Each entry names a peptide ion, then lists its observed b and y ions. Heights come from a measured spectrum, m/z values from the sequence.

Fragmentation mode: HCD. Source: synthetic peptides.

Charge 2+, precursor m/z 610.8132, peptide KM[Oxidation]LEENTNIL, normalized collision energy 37
132.102 31 y1
245.186 27 y2
276.138 30 b2
381.179 10 b6²⁺
389.222 32 b3
431.702 15 b7²⁺
518.264 44 b4
545.266 9 b9²⁺
647.307 75 b5
761.350 64 b6
862.398 42 b7
976.440 100 b8

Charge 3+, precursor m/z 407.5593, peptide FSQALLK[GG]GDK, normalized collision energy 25
147.113 18 y1
235.108 23 b2
262.140 9 y2
281.153 10 y4²⁺
319.161 84 y3
337.695 22 y5²⁺
363.166 22 b3
394.237 9 y6²⁺
429.756 7 y7²⁺
434.203 58 b4
493.785 6 y8²⁺
537.301 21 y9²⁺
547.287 26 b5
561.299 100 y4
660.372 5 b6
674.383 65 y5
787.467 18 y6
858.504 29 y7

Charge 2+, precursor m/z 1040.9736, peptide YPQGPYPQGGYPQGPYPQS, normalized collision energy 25
234.108 2 y2
261.123 2 b2
331.161 100 y3
494.225 3 y4
543.256 10 b5
591.277 6 y5
648.299 21 y6
706.320 8 b6
873.410 36 y8
931.431 5 b8
988.452 2 b9
1036.473 2 y9
1045.474 9 b10
1208.537 38 b11
1375.628 3 y13
1433.648 14 b13
1490.670 6 b14
1750.786 13 b16

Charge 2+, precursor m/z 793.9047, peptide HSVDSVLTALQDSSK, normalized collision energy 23
147.113 15 y1
225.098 100 b2
234.145 13 y2
321.177 37 y3
324.167 34 b3
436.204 18 y4
439.194 41 b4
526.226 14 b5
564.262 25 y5
625.294 35 b6
677.346 26 y6
738.378 46 b7
748.384 44 y7
839.426 23 b8
849.431 52 y8
910.463 22 b9
962.515 69 y9
1023.547 23 b10
1061.584 22 y10
1148.616 54 y11
1151.605 9 b11
1263.643 53 y12
1266.632 23 b12
1362.711 82 y13
1449.743 47 y14

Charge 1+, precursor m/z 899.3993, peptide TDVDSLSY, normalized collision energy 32
182.081 10 y1
217.082 100 b2
269.113 51 y2
316.150 72 b3
431.177 59 b4
518.209 49 b5
631.293 14 b6
718.325 8 b7

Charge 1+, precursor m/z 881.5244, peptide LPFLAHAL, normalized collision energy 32
211.144 26 b2
340.198 100 y3
358.213 75 b3
411.235 26 y4
471.297 15 b4
524.319 19 y5
542.334 39 b5
671.388 7 y6
679.393 36 b6
750.430 39 b7
768.440 28 y7

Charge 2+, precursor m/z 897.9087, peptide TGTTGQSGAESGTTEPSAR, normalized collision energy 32
159.076 7 b2
175.119 11 y1
246.156 7 y2
260.124 15 b3
430.241 100 y4
559.283 17 y5
660.331 13 y6
761.379 12 y7
818.400 31 y8
890.385 8 b10
905.432 53 y9
1034.475 46 y10
1105.512 12 y11
1162.533 56 y12
1249.566 68 y13
1377.624 9 y14
1434.646 31 y15
1535.693 7 y16

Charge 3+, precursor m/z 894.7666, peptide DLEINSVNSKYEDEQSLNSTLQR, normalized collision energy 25
175.119 13 y1
229.118 56 b2
303.178 13 y2
358.161 100 b3
416.262 12 y3
471.245 17 b4
517.309 16 y4
523.783 4 y9²⁺
585.288 6 b5
604.341 30 y5
672.320 7 b6
718.384 70 y6
754.349 4 b13²⁺
771.388 4 b7
791.871 1 y13²⁺
818.870 4 b14²⁺
831.468 33 y7
855.918 5 y14²⁺
882.900 3 b15²⁺
899.434 9 y15²⁺
918.500 59 y8
926.416 7 b16²⁺
956.456 32 y16²⁺
972.463 3 b9
1005.990 20 y17²⁺
1046.559 17 y9
1049.506 32 y18²⁺
1083.495 2 b19²⁺
1100.558 2 b10
1106.527 79 y19²⁺
1163.069 37 y20²⁺
1175.601 10 y10
1227.591 18 y21²⁺
1263.622 3 b11
1290.628 10 y11
1392.664 6 b12
1419.671 5 y12
1507.691 5 b13
1582.734 8 y13
1636.734 5 b14
1710.829 1 y14

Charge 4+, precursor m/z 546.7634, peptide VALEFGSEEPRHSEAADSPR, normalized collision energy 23
171.113 24 b2
284.197 8 b3
359.204 3 y3
413.239 4 b4
474.231 2 y4
523.583 1 b14³⁺
542.249 14 y15³⁺
545.268 2 y5
591.271 41 y16³⁺
611.800 7 y11²⁺
616.305 3 y6
634.286 34 y17³⁺
671.980 100 y18³⁺
676.321 4 y12²⁺
676.833 1 b12²⁺
695.659 43 y19³⁺
740.842 4 y13²⁺
784.358 2 y14²⁺
784.871 3 b14²⁺
812.869 12 y15²⁺
886.403 20 y16²⁺
950.925 5 y17²⁺

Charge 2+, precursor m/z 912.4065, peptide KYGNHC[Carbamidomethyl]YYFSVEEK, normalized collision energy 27
147.113 35 y1
276.155 85 y2
405.198 55 y3
504.266 30 y4
591.298 44 y5
600.289 26 b5
738.367 43 y6
766.827 100 y12²⁺
774.832 82 b12²⁺
839.354 77 b13²⁺
901.430 32 y7
923.383 20 b7
1086.446 51 b8
1224.524 26 y9
1233.515 41 b9
1419.615 52 b11
1548.658 73 b12
1677.700 25 b13